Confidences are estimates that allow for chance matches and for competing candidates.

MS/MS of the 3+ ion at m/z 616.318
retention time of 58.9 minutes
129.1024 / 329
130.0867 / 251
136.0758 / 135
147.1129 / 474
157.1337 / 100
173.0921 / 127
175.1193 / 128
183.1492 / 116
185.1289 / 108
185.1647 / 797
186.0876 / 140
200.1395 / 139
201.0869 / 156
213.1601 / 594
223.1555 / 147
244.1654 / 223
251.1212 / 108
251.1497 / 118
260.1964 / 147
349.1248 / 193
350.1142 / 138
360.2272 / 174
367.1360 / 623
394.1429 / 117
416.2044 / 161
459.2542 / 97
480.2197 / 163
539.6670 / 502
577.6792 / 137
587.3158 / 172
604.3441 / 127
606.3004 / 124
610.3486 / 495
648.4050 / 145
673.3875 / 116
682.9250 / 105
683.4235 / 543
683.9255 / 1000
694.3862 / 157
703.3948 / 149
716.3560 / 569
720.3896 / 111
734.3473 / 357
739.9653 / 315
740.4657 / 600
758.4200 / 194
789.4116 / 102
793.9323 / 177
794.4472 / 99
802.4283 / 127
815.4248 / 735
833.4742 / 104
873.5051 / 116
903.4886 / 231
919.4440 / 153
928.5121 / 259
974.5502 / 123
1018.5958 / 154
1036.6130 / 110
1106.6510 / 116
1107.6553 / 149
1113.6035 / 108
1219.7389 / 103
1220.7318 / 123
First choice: VIFMDQGQIVEQNTPK
Posterior probability: 0.99
Other contenders: nothing close
Formula: C81H131N21O26S | Theoretical neutral mass: 1845.9295 Da | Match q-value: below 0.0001 | From protein: L-aspartate ABC transporter ATP-binding protein / L-glutamine ABC transporter ATP-binding protein / L-glutamate ABC transporter ATP-binding protein / L-asparagine ABC transporter ATP-binding protein (Pden_0796, A1B064) | Species: Paracoccus denitrificans
Peaks accounted for:
147.11  y1+
244.17  y2+
459.25  y4+
587.32  y5+
716.36  y6+
815.42  y7+
928.51  y8+
1113.60  y10+
213.16  b2+
360.23  b3+
606.30  b5+
734.35  b6+
919.44  b8+
129.10  y1-H2O+
130.09  y1-NH3+
185.16  a2+
394.14  int FMD

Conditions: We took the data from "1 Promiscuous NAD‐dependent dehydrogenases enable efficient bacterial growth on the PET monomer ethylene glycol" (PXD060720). In terms of species, the sample is from Paracoccus denitrificans SD1. Sample details: material: cells. enzyme=trypsin. Fragmentation by HCD; spectra measured on Orbitrap Exploris 480.